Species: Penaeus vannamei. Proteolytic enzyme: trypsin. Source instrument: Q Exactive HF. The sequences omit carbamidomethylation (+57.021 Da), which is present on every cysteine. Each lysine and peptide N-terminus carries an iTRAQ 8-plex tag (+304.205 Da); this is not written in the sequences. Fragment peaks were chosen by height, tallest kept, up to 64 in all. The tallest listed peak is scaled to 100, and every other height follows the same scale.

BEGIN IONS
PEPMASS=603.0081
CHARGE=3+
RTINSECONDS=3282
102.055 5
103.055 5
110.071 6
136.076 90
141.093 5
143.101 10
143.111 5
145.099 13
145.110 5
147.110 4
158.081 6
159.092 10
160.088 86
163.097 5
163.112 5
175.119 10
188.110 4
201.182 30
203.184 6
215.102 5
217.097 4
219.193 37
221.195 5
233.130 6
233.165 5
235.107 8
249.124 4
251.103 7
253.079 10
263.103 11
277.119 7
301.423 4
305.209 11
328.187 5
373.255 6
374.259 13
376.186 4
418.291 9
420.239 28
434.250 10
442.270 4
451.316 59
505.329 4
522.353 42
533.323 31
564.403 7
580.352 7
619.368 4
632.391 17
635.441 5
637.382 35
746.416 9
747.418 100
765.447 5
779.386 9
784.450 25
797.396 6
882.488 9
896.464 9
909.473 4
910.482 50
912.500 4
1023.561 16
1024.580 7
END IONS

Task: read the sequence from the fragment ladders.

The neutral mass calculated from the precursor m/z 603.0081 and charge 3+ is 1806.002 Da.

y ladder as read from the C-terminus, with water plus a proton (19.018) as the base:
y1 451.316: +432.298 = K(+304.21)
y2 522.353: +71.037 = A
y3 637.382: +115.029 = D
y4 784.450: +147.068 = F
From the last y ion to the intact peptide (MH+): 1022.56 = a gap (residues unknown)

Reading the b ions from the N-terminus, with a proton (1.007) as the start:
b1 420.239: +419.232 = D with the terminal +304.21
b2 533.323: +113.084 = L/I
b3 632.391: +99.068 = V
b4 747.418: +115.027 = D
b5 910.482: +163.064 = Y
b6 1023.561: +113.079 = L/I

With a calculated mass of 1806.002 Da, DLVDYLFDAK is the matched peptide. The ladders do not distinguish L from I.

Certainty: confident, 99%
Assigned peaks: b4 (747.418), imm Y (136.076), y1 (451.316), b5 (910.482), y2 (522.353), y3 (637.382), b2 (533.323), b1 (420.239), y4 (784.450), b3 (632.391), b6 (1023.561), int FD (263.103), a5 (882.488), int FD-CO (235.107), int LVD (328.187), int VD (215.102), y3-H2O (619.368), int LFD (376.186), a2 (505.329)